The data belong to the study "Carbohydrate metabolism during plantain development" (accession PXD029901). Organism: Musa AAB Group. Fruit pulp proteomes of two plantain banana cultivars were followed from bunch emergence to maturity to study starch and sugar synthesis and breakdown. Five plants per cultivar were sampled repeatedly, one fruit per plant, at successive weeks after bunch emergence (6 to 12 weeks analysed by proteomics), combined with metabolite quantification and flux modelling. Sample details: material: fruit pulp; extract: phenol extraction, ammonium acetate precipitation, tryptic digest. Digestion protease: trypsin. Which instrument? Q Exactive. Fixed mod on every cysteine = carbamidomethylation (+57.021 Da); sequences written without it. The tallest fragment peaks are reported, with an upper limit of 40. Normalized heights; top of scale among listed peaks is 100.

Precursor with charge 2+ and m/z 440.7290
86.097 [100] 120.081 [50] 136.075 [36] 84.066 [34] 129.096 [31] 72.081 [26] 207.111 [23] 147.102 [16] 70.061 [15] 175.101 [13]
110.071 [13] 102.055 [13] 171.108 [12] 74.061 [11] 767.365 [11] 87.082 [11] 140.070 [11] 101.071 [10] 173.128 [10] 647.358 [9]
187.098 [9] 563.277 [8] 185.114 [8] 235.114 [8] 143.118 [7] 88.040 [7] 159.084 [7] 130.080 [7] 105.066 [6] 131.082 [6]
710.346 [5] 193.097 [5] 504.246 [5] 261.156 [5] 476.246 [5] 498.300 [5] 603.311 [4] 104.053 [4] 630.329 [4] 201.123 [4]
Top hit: LGFSTNNK 99%
Elemental formula: C38H61N11O13 | Bonds covered: 5 of 7 | Protein: (wild Malaysian banana) hypothetical protein (GSMUA_228920.1, A0A804KI35) | Residues: 92-99 | Order not shown by the fragments: T5-N6, N7-K8
Annotation:
ion	m/z
T immonium	74.061
L/I immonium	86.097
F immonium	120.081
a2	143.118
y2	261.156
y4	476.246
y5	563.277
y6	710.346
y7	767.365